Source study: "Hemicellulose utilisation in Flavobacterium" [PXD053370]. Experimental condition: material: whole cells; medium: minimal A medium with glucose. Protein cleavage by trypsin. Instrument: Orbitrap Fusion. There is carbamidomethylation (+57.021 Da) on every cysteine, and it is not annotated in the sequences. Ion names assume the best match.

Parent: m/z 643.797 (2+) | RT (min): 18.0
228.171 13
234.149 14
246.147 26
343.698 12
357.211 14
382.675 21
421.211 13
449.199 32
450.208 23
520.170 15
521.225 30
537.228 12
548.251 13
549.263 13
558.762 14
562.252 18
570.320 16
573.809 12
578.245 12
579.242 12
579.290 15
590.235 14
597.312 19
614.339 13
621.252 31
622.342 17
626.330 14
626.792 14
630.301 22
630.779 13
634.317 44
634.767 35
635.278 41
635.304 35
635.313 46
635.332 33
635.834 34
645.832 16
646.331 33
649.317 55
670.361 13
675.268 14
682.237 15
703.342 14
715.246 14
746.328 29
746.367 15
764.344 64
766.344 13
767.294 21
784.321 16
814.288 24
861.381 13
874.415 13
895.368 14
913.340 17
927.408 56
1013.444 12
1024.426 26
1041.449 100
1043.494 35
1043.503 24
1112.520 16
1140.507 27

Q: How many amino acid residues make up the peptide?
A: It contains 10 residues.

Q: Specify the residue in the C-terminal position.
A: Glutamine, i.e. Q.

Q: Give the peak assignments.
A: y2 +VQ (246.147), b2 +VK (228.171), b3 +E (357.211), b5 +YE (649.317), b6 +D (764.344), b6++ (382.675), b7 +Y (927.408), b8 +N (1041.449), b8++ (521.225), b9 +V (1140.507), y5-NH3 (621.252), b6-H2O (746.328), b8-NH3 (1024.426), b9-NH3++ (562.252), a9 (1112.520), parent-NH3++ (635.278)

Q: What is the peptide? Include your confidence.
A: VKEYEDYNVQ (very strong, 99%)

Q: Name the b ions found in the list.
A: b2, b3, b5, b6, b7, b8 and b9.

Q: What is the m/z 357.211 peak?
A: Ion b3 is the peak at m/z 357.211: the first 3 residues (VKE), charge 1+.

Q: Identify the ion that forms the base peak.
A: The signal at m/z 1041.449 corresponds to b8, namely the first 8 residues (VKEYEDYN), charge 1+.

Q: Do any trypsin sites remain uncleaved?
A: The enzyme failed to cut after K2, giving a count of 1.